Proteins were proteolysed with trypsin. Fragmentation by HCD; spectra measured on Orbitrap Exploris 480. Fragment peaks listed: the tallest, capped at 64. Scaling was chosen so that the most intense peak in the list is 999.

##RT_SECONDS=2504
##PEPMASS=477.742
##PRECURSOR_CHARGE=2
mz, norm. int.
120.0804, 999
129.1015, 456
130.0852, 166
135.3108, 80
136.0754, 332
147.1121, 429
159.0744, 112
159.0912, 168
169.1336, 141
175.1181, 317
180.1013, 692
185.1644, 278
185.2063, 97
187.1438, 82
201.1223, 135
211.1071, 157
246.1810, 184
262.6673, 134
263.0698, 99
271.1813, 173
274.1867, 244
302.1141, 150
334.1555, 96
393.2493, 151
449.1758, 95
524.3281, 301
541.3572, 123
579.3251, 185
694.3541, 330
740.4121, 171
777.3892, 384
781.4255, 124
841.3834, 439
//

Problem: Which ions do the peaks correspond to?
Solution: y1 at 147.1121, y2 at 246.1810, y3 at 393.2493, y4 at 579.3251, y5 at 694.3541, y6 at 841.3834, y1-H2O at 129.1015, y1-NH3 at 130.0852, y6-CH4SO at 777.3892, imm(F) at 120.0804, imm(W) at 159.0912

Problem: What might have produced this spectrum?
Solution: IM[Oxidation]DWFVK (prob. 99%)

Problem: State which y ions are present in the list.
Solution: y1, y2, y3, y4, y5 and y6.